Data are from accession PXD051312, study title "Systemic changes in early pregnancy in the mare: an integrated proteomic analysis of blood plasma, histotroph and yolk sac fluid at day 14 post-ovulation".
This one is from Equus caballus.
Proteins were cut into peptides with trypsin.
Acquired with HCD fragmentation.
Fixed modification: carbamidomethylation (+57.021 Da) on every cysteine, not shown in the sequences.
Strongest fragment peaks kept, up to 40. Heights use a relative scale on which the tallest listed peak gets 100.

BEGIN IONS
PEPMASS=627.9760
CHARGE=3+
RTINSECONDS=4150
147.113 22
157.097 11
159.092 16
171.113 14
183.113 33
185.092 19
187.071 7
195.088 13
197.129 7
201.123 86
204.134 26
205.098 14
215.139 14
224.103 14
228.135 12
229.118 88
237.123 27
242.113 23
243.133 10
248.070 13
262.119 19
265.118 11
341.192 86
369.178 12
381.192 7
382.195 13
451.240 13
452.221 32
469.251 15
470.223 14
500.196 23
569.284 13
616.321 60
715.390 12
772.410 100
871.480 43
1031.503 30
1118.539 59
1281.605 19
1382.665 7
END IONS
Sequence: IDLGTTYSCVGVFQHGK (confidence 99%)
Modified residues: only the fixed ones
Chemical formula: C83H128N22O26S
Calculated monoisotopic mass: 1880.9091 Da
Precursor mass error: -1.5 ppm
Intensity explained: 74%
Bonds covered: 13 of 16
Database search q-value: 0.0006
Measured neutral mass: 1880.906 Da
Peptide ends: one end was not made by the enzyme
Residues whose order the peaks leave open: I1-D2, L3-T5
Peaks accounted for: {"147.113": "y1", "157.097": "int. VG", "171.113": "int. LG", "195.088": "int. HG", "201.123": "a2", "204.134": "y2", "229.118": "b2", "237.123": "int. TY-CO", "248.070": "int. SC", "265.118": "int. TY", "341.192": "y3", "451.240": "y4-H2O", "452.221": "y4-NH3", "469.251": "y4", "616.321": "y5", "715.390": "y6", "772.410": "y7", "871.480": "y8", "1031.503": "y9", "1118.539": "y10", "1281.605": "y11", "1382.665": "y12"}